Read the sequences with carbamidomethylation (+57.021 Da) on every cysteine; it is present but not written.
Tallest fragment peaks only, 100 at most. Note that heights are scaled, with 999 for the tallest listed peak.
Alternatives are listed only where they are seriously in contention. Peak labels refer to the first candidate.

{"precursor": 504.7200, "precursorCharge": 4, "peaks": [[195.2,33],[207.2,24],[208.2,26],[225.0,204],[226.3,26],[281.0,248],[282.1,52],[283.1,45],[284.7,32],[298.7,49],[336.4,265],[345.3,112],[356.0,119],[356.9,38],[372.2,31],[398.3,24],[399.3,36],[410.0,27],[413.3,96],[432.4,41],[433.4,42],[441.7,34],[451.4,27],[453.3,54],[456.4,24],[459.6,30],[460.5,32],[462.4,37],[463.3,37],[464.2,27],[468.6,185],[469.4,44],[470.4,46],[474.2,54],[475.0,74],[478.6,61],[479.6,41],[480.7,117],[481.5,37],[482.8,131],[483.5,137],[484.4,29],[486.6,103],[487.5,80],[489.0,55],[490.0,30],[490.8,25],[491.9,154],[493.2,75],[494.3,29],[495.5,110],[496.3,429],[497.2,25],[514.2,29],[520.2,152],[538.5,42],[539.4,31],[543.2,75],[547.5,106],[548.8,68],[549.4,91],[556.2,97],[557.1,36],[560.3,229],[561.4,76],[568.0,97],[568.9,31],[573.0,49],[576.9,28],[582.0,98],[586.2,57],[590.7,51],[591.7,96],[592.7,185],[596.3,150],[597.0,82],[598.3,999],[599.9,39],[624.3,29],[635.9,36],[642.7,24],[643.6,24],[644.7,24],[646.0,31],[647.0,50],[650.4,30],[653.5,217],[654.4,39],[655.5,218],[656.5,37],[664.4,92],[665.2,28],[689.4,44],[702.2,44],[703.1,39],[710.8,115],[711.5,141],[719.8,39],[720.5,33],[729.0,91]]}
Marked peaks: 463.3 = y3; 560.3 = y4; 689.4 = y5; 345.3 = y5++; 568.0 = y10++; 653.5 = y12++; 710.8 = y13++; 520.2 = y14+++; 598.3 = y16+++; 225.0 = b2; 372.2 = b3; 413.3 = b7++; 556.2 = b11++; 664.4 = b13++; 729.0 = b14++; 596.3 = b5 or y11++; 561.4 = y4 isotope
Hits:
* SHFSHDNGGATSEEPCRK 99%
Modified residues: only the fixed ones
Monoisotopic mass: 2014.8552 Da
Bonds covered: 11 of 17
Measured neutral mass: 2014.851 Da

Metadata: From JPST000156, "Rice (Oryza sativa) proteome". Species: Oryza sativa. Sample details: material: undifferentiated cultured cells; extract: tryptic digest; fraction: IEF fraction 4. The digest was prepared with trypsin. For these measurements the instrument was LTQ Orbitrap. The fragment scans are low resolution (about ±0.5 m/z).